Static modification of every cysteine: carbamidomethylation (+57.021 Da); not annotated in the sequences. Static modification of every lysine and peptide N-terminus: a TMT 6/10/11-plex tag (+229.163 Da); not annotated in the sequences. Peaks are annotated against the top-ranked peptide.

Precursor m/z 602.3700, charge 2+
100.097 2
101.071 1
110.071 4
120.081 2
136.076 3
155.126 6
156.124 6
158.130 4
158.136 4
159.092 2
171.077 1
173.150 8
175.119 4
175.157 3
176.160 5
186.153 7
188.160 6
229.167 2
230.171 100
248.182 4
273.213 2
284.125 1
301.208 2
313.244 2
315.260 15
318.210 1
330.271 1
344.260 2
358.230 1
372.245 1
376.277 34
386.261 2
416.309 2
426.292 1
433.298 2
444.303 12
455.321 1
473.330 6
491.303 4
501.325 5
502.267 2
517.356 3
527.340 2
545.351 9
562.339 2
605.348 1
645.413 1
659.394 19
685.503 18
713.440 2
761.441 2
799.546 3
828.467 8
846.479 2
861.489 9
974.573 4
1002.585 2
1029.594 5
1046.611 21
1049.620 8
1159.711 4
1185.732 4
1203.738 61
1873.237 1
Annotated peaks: y1 376.277, y2 491.303, y3 562.339, y4 659.394, y6 861.489, b2 444.303, b3 545.351, b5 713.440, b6 828.467, b2-H2O 426.292, b3-H2O 527.340, a1 315.260, a2 416.309, a3 517.356, precursor 1203.738, int. PAD 284.125, tag ion 230.171
Candidate sequences:
1. LTTPADK - 99%
Mods: only the fixed ones
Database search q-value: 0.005
Organism: Homo sapiens
Residues the ladder does not order: none

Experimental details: Sample origin: Homo sapiens. Sample details: strain: iPSC line with NKX2-1 GFP and SFTPC tdTomato reporters; material: iPSC-derived alveolar epithelial type 2 cells; genotype: doxycycline-inducible KRAS G12D in AAVS1; extract: whole proteome; tmt mix: doxycycline vs vehicle. The digest was prepared with trypsin. Recorded on Q Exactive HF-X. The software merged each recognised isotope cluster into one peak at charge 1.